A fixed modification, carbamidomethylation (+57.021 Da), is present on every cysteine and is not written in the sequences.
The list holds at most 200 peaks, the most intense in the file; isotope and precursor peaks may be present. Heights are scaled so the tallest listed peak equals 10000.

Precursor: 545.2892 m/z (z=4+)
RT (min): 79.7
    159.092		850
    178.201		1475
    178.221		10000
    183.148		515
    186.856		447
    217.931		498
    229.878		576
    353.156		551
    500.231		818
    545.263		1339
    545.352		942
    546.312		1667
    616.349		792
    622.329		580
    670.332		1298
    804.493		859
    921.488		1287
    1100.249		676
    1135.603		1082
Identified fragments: y6 921.49; y8 1135.60; b3 353.16; b4 500.23; b6 670.33; y9-NH3++ 616.35
Sequence: HSQFIGYPITLFVEK(gg)ER 90%
Modifications: a diglycine remnant of ubiquitin on K15; Precursor mass error: +0.3 ppm; Share of listed intensity explained: 22%; Bonds covered: 5 of 16; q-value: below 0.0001; From protein: Heat shock protein HSP 90-alpha (HSP90AA1, P07900); Protein positions: 210-226; Species: Homo sapiens; Residues whose order the peaks leave open: H1-Q3, I5-G6, Y7-I9, T10-L11, F12-R17

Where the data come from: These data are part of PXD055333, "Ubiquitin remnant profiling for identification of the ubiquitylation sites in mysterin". organism=Homo sapiens. Digested with trypsin. MS instrument: Orbitrap Fusion Lumos | fragmentation: HCD.